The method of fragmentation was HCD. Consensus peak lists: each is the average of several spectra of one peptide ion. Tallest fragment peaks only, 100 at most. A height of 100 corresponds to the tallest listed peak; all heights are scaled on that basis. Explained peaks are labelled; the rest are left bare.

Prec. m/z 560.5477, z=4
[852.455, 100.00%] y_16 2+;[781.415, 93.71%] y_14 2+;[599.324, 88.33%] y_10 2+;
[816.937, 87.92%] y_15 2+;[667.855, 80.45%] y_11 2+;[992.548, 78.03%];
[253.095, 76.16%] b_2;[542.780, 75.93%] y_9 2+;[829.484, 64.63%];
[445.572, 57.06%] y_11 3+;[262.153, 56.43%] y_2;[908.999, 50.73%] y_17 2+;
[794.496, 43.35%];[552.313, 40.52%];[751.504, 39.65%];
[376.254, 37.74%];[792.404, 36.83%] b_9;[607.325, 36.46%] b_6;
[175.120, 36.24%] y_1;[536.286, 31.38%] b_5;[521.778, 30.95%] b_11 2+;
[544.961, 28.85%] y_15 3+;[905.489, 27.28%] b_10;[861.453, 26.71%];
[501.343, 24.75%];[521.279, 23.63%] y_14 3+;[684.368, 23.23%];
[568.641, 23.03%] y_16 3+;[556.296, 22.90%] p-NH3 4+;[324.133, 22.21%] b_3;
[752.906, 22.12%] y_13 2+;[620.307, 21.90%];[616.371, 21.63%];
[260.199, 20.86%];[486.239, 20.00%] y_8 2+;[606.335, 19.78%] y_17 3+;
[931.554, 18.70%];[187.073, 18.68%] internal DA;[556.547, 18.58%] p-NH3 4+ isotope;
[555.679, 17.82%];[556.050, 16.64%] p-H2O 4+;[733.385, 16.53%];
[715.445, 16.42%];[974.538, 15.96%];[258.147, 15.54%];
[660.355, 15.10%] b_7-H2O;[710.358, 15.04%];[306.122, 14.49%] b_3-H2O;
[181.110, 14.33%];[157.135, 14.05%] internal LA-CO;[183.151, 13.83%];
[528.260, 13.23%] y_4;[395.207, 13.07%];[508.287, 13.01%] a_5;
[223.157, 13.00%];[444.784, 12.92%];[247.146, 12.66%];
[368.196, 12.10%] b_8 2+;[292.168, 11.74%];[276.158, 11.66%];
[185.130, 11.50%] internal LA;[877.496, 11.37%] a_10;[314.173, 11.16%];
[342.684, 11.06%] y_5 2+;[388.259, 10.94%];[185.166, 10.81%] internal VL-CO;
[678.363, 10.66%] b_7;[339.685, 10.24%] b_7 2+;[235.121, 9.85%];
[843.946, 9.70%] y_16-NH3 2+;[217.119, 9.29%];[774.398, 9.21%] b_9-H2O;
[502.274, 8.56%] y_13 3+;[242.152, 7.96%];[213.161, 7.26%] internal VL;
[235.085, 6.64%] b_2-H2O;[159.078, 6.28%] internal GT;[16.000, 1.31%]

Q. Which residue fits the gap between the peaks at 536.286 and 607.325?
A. It works out to 71.039, which fits alanine (A) (residue mass 71.037).

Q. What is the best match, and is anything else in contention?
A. HDAVLAAGGLHIIGTERHESR
Probability correct: 0.99

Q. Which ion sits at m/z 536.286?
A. The peak at m/z 536.286 belongs to b_5, i.e. the first 5 residues (HDAVL), charge 1+.

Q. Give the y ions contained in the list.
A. y1, y2, y4, y5, y8, y9, y10, y11, y13, y14, y15, y16 and y17.

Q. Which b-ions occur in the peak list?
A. b2, b3, b5, b6, b7, b8, b9, b10 and b11.